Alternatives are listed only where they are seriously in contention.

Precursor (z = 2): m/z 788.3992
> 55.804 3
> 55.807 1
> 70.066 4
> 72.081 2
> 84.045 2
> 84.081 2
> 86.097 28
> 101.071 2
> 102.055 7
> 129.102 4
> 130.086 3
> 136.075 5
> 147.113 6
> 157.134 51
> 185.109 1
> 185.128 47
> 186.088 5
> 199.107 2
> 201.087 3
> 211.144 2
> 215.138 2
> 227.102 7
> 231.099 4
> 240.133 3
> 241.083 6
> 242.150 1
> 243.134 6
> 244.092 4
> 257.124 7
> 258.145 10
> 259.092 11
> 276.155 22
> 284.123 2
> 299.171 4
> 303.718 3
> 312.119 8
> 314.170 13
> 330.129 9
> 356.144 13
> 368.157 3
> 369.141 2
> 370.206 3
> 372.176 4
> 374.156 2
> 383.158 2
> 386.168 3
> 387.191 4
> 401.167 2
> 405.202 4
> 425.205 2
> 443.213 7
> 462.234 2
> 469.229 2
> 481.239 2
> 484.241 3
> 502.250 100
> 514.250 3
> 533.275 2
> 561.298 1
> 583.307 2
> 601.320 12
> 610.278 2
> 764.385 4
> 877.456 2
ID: ALEEAGQLYVPEEK
Posterior probability: 99%
Could also be: n/a
Modified residues: none
Theoretical neutral mass: 1574.7828 Da
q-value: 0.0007
Precursor neutral mass: 1574.784 Da
Termini: one end was not made by the enzyme
Assigned peaks: 70.07 [imm. P] | 72.08 [imm. V] | 84.05 [imm. E-H2O] | 84.08 [imm. K-NH3] | 86.10 [imm. L/I] | 101.07 [imm. Q] | 102.06 [imm. E] | 129.10 [y1-H2O] | 130.09 [y1-NH3] | 136.08 [imm. Y] | 147.11 [y1] | 157.13 [a2] | 185.13 [b2] | 186.09 [int(GQ)] | 199.11 [int(PE-CO)] | 201.09 [int(EA)] | 215.14 [int(LE-CO)] | 227.10 [int(PE)] | 231.10 [int(EE-CO)] | 241.08 [int(EE-H2O)] | 242.15 [int(QL)] | 243.13 [int(LE)] | 257.12 [int(AGQ)] | 258.15 [y2-H2O] | 259.09 [int(EE)] | 276.16 [y2] | 299.17 [int(GQL)] | 312.12 [int(EEA-H2O)] | 314.17 [b3] | 330.13 [int(EEA)] | 356.14 [int(PEE)] | 370.21 [int(AGQL)] | 372.18 [int(LEE)] | 386.17 [int(EAGQ)] | 387.19 [y3-H2O] | 405.20 [y3] | 425.21 [b4-H2O] | 443.21 [b4] | 462.23 [int(GQLY)] | 484.24 [y4-H2O] | 502.25 [y4] | 514.25 [b5] | 583.31 [y5-H2O] | 601.32 [y5] | 764.39 [y6] | 877.46 [y7]

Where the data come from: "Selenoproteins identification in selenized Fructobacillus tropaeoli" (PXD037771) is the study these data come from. The material is from Fructobacillus tropaeoli. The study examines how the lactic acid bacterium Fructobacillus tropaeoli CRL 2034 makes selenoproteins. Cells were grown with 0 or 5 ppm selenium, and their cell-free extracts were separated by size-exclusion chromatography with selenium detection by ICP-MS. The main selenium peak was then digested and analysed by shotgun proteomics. Conditions of this sample: strain: CRL 2034; material: cell-free extract; medium: MRSf; time: 24 h growth; extract: size-exclusion chromatography selenium peak fraction, trypsin digest. The sample was digested using trypsin. Instrument and fragmentation method: Q Exactive HF, HCD.